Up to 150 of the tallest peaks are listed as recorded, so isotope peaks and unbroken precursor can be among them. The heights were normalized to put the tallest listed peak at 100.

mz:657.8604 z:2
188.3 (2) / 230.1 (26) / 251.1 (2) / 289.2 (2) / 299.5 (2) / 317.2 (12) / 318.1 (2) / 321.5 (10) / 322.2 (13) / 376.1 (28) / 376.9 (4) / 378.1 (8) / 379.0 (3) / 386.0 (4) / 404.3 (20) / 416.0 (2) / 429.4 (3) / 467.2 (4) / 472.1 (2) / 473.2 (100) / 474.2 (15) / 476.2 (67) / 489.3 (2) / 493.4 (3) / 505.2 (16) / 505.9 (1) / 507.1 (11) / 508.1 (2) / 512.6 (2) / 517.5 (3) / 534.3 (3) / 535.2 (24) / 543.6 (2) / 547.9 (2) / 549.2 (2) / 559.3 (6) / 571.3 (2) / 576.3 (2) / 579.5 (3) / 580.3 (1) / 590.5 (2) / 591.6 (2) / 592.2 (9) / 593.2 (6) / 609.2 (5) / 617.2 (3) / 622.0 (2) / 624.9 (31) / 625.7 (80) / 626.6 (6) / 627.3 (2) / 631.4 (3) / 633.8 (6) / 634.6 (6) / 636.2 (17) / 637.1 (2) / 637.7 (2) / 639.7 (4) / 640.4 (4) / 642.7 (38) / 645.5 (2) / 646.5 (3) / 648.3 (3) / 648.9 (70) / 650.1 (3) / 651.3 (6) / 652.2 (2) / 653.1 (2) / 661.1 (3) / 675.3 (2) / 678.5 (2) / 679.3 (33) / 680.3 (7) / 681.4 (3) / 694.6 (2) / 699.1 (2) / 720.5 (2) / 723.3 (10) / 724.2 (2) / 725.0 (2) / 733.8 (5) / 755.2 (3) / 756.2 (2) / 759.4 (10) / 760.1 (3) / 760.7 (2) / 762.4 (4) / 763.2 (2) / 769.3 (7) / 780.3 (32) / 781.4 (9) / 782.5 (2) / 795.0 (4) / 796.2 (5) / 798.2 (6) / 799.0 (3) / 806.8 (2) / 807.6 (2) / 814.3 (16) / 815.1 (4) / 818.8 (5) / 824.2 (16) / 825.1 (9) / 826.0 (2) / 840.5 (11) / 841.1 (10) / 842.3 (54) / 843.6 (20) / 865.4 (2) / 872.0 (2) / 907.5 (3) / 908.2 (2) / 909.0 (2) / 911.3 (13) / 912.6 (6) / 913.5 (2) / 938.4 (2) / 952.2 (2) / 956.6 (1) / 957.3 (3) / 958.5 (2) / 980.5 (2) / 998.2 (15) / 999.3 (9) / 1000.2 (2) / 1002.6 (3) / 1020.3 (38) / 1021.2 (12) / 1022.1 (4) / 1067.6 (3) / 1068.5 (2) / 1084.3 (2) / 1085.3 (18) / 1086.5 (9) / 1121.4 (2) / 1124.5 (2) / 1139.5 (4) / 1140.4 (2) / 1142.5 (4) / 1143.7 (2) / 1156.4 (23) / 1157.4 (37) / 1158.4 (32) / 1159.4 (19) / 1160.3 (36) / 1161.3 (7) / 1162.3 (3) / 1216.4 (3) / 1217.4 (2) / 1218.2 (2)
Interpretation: [TMT6plex]-SSMGSYPK[TMT6plex] 99%
Mods: a TMT 6/10/11-plex tag on the N-terminus and a TMT 6/10/11-plex tag on K8 | Elemental formula: C52[13C]8H97N11[15N]2O17S | Calculated monoisotopic mass: 1313.7055 Da | Precursor error: +0.6 ppm | Explained intensity: 36% | Bonds covered: 6 of 7 | Source protein: Transcription factor A, mitochondrial (Tfam, P40630) | Protein positions: 43-50 | Neutral mass: 1313.706 Da | Residues whose order the peaks leave open: P7-K8
Labelled peaks: y2 +PK[TMT6plex] 473.2, y3 +Y 636.2, y4 +S 723.3, y5 +G 780.3, y6 +M 911.3, b1 +[TMT6plex]-S 317.2, b2 +S 404.3, b3 +M 535.2, b4 +G 592.2, b5 +S 679.3, b6 +Y 842.3, y5-H2O 762.4, b5-H2O 661.1, b6-H2O 824.2, a3 507.1, a2 or y1 376.1, parent-H2O^2+ 648.9, y2 isotope 474.2, y3 isotope 637.1, b5 isotope 680.3, y4 isotope 724.2, y5-H2O isotope 763.2, y5 isotope 781.4, b6-H2O isotope 825.1

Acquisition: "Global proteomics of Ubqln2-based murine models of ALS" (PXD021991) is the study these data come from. Species listed for the study: Homo sapiens and Mus musculus. Sample details: material: hippocampus; tmt channels: Ubqln2 knockout and wild type littermates mixed; method: TMT10-plex SPS-MS3, Orbitrap Fusion; fraction: 10. Digestion enzyme: trypsin. Fragmentation was carried out by CID. Fragment m/z values are accurate only to about 0.5.